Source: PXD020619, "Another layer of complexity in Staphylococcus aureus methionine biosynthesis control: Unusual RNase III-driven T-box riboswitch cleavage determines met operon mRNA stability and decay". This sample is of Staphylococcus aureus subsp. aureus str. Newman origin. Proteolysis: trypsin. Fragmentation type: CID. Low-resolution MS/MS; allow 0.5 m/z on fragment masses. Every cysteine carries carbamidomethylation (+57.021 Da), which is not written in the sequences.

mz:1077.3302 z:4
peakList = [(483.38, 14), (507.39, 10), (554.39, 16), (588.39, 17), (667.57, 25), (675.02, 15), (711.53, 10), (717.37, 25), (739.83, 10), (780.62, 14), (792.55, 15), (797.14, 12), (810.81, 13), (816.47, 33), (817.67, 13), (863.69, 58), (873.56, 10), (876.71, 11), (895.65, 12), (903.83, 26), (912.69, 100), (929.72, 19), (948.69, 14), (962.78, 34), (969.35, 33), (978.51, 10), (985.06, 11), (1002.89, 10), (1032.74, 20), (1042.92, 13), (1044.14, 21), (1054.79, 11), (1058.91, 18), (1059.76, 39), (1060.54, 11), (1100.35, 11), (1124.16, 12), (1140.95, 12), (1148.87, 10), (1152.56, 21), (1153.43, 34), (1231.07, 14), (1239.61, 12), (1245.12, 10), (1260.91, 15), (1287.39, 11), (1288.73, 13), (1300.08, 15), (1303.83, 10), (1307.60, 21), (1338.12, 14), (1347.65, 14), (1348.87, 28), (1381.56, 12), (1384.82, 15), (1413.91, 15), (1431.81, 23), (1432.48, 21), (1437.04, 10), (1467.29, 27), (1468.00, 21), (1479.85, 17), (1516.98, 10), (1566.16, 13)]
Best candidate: no peptide assigned
Precursor neutral mass: 4305.292 Da